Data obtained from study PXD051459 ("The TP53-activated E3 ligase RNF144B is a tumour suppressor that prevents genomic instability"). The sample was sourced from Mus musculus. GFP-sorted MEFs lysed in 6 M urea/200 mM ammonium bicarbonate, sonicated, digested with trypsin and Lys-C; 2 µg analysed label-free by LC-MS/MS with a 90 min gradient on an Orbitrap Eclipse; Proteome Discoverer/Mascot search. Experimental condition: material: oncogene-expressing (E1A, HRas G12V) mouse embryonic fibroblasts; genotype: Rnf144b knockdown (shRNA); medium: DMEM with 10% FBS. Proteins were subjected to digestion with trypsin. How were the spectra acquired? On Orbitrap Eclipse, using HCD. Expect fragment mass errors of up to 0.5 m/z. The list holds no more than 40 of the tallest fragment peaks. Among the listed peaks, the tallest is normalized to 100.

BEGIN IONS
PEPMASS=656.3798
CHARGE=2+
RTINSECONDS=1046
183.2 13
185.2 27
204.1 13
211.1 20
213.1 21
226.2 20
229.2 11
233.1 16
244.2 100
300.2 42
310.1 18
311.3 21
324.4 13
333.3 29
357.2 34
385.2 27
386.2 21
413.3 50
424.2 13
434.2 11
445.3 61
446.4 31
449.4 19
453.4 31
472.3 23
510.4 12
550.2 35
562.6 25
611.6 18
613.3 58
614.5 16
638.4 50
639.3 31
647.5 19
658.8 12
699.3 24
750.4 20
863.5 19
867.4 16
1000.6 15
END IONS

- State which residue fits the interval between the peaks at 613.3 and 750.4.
  Between the peaks lies a gap of 137.1, matching histidine (H), for which the residue mass is 137.1.

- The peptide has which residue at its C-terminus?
  Lysine, written K.

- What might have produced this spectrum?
  IVVHLHPAPSNK
Assignment confidence: firm, 99%

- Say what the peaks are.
  185.2 [a2] | 213.1 [b2] | 244.2 [y2-NH3] | 445.3 [y4] | 449.4 [b4] | 550.2 [y10++] | 613.3 [y6] | 614.5 [y6 isotope] | 647.5 [precursor-H2O++] | 699.3 [b6] | 750.4 [y7] | 863.5 [y8] | 867.4 [b8] | 1000.6 [y9]

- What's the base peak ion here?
  The peak at m/z 244.2 is y2-NH3: the last 2 residues (NK), charge 1+ after loss of ammonia.

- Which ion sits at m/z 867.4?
  The m/z 867.4 peak is b8, meaning the first 8 residues (IVVHLHPA), charge 1+.

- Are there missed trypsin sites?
  None.

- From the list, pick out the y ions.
  y4, y6, y7, y8, y9 and y10.